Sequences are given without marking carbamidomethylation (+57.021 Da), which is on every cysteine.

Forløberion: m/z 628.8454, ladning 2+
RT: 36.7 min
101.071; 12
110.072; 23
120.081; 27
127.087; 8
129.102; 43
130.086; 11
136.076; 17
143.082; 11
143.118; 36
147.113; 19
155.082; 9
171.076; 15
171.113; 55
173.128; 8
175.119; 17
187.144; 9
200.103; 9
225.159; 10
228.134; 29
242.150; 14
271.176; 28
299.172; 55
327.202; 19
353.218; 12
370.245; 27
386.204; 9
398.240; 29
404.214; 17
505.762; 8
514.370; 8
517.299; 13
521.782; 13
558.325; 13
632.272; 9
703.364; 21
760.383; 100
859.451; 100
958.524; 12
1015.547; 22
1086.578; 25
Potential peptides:
1) VAAGVVGGEIQEK	99%
PTMs: none; Calculated monoisotopic mass: 1255.6772 Da; Error: -0.8 ppm; Cleavages seen: 9 of 12; Protein: Epiplakin (EPPK1, P58107); Organism: Homo sapiens; Peptide ends: one end was not made by the enzyme; Residues the ladder does not order: V1-A2, G8-E9, Q11-E12
Peaks accounted for:
101.071; 12 imm. Q
110.072; 23 ?
120.081; 27 ?
127.087; 8 ?
129.102; 43 y1-18
130.086; 11 y1-17
136.076; 17 ?
143.082; 11 internal AA
143.118; 36 a2
147.113; 19 y1
155.082; 9 ?
171.076; 15 ?
171.113; 55 b2
173.128; 8 ?
175.119; 17 ?
187.144; 9 ?
200.103; 9 internal AAG
225.159; 10 ?
228.134; 29 internal AGV
242.150; 14 b3
271.176; 28 a4
299.172; 55 b4
327.202; 19 internal AGVV
353.218; 12 ?
370.245; 27 a5
386.204; 9 y3-18
398.240; 29 b5
404.214; 17 y3
505.762; 8 ?
514.370; 8 ?
517.299; 13 y4
521.782; 13 ?
558.325; 13 ?
632.272; 9 ?
703.364; 21 y6
760.383; 100 y7
859.451; 100 y8
958.524; 12 y9
1015.547; 22 y10
1086.578; 25 y11

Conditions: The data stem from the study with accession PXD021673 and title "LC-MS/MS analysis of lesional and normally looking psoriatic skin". organism=Homo sapiens. Sample details: material: healthy skin; clinical group: healthy volunteer. The proteins underwent trypsin digestion. Fragment spectra were generated by HCD and measured on Q Exactive.